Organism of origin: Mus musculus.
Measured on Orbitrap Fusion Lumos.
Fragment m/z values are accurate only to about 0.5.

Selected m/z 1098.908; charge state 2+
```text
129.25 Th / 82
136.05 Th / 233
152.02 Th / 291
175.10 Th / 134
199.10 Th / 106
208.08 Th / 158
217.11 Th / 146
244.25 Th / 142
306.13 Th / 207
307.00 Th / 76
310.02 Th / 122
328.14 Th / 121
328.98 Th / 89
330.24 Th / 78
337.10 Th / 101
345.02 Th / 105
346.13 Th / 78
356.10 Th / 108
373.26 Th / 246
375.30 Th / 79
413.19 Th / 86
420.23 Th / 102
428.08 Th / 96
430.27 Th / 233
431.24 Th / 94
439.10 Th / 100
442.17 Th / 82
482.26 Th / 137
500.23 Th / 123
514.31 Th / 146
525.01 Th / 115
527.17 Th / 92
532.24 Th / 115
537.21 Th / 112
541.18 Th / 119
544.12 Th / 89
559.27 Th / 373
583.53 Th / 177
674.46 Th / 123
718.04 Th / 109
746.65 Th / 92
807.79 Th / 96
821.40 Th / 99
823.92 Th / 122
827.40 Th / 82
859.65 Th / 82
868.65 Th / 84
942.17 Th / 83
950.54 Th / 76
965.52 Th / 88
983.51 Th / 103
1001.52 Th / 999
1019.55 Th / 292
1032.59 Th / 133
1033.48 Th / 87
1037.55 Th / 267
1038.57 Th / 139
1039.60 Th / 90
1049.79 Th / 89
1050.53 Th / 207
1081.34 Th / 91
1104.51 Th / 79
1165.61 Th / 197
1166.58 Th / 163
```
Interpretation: ESEENETDKSEFDEGS[Phospho]ER [98%]
Modifications: phosphorylation on S16; Calculated mass: 2195.8016 Da; Bond coverage: 2 of 17; Protein: 17S U2 SnRNP complex component HTATSF1 (Htatsf1, Q8BGC0); Residues: 589-606; Precursor neutral mass: 2195.801 Da
Peak assignments: y1 at 175.10, b2 at 217.11, y3-H3PO4 at 373.26, y4-H3PO4 at 430.27, y5-H3PO4 at 559.27, y7-H3PO4 at 821.40, y8-H3PO4 at 950.54, y9-H3PO4 at 1037.55, y10-H3PO4 at 1165.61, b2-H2O at 199.10, b3-H2O at 328.14, y4-H3PO4 iso1 at 431.24, y9-H3PO4 iso1 at 1038.57, y10-H3PO4 iso1 at 1166.58